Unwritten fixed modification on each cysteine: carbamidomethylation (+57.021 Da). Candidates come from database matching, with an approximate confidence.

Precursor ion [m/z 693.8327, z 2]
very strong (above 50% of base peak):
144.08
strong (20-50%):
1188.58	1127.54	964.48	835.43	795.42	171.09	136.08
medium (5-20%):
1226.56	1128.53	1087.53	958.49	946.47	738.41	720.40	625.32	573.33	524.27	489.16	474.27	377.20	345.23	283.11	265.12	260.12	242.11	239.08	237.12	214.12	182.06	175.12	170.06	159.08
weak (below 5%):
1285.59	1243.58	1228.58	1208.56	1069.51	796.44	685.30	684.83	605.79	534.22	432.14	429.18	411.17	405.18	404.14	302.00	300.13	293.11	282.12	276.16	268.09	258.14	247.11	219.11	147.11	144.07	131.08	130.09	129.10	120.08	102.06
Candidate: TGTYEDFVEGLR [99%]
Modifications: none
Elemental formula: C61H91N15O22
Mass error: +3.3 ppm
Explained intensity: 36%
Protein match: Myosin light chain 3 (MYL3, P08590)
Location: 127-138
Order not fixed by the main ion series: T1-G2, G10-L11
Fragment annotation: 102.06 [imm. E] | 120.08 [imm. F] | 131.08 [a(2)] | 136.08 [imm. Y] | 159.08 [b(2)] | 175.12 [y(1)] | 242.11 [b(3)-H2O] | 260.12 [b(3)] | 345.23 [y(3)] | 405.18 [b(4)-H2O] | 474.27 [y(4)] | 534.22 [b(5)-H2O] | 573.33 [y(5)] | 605.79 [y(10)-H2O 2+] | 720.40 [y(6)] | 835.43 [y(7)] | 946.47 [y(8)-H2O] | 964.48 [y(8)] | 1127.54 [y(9)] | 1228.58 [y(10)]

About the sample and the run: This sample is of Homo sapiens origin. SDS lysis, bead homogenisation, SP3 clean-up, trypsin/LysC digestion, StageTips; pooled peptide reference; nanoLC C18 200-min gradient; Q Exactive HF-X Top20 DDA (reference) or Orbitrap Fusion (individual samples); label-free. Enzymatic digestion was performed using trypsin. Precursor fragmentation: HCD.